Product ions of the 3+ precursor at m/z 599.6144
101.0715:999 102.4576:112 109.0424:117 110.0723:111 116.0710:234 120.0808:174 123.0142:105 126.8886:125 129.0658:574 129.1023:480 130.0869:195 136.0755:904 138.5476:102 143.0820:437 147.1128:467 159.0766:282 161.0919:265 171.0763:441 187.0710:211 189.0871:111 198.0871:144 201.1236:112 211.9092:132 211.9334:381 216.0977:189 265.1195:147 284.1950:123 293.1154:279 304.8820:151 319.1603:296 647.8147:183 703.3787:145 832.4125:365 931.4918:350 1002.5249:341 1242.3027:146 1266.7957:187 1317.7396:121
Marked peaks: 147.11 is y1 +K; 319.16 is y3 +GD; 703.38 is y6 +LRD; 832.41 is y7 +E; 931.49 is y8 +V; 1002.52 is y9 +A; 647.81 is y11++ +YE; 129.07 is b2 +GA; 216.10 is b3 +S; 129.10 is y1-H2O; 130.09 is y1-NH3; 198.09 is b3-H2O; 101.07 is a2; 159.08 is internal AS; 161.09 is internal ST-CO; 171.08 is internal ST-H2O; 187.07 is internal GE; 189.09 is internal ST; 265.12 is internal EY-CO; 293.12 is internal EY; 136.08 is imm(Y)
Best match: GASTGEYEAVELRDGDK - 99%
PTMs: none | Elemental formula: C74H117N21O31 | Monoisotopic mass: 1795.8224 Da | Mass error: -0.6 ppm | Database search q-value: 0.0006 | Taxon: Bacillus subtilis | Measured neutral mass: 1795.821 Da

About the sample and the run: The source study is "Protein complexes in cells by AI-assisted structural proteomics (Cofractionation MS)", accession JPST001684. The sample material stems from Bacillus subtilis subsp. subtilis str. 168. Experimental condition: strain: 168. Protease: trypsin. Spectra from Q Exactive.